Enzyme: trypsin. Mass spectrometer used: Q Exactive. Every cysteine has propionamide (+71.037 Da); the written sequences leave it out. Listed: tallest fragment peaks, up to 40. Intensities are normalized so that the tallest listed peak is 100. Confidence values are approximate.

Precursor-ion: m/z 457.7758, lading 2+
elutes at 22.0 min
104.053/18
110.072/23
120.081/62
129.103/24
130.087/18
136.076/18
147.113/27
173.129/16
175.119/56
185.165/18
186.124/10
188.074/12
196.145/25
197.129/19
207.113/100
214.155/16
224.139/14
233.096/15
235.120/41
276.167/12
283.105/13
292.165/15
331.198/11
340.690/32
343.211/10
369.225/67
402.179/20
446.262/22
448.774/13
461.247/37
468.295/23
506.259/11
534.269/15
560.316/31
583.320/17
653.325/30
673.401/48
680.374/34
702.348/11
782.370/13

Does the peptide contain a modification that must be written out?
No reportable modification.

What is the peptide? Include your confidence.
QLLVTQGR - 99%

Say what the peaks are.
175.119,y1
673.401,y6
461.247,y4
560.316,y5
214.155,a2
224.139,b2-H2O
448.774,prec-H2O 2+

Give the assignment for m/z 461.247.
The peak at m/z 461.247 is y4: the last 4 residues (TQGR), charge 1+.

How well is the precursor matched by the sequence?
Error in ppm: +2.8 (calculated m/z 457.7745).

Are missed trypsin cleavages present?
No.

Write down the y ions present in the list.
y1, y4, y5 and y6.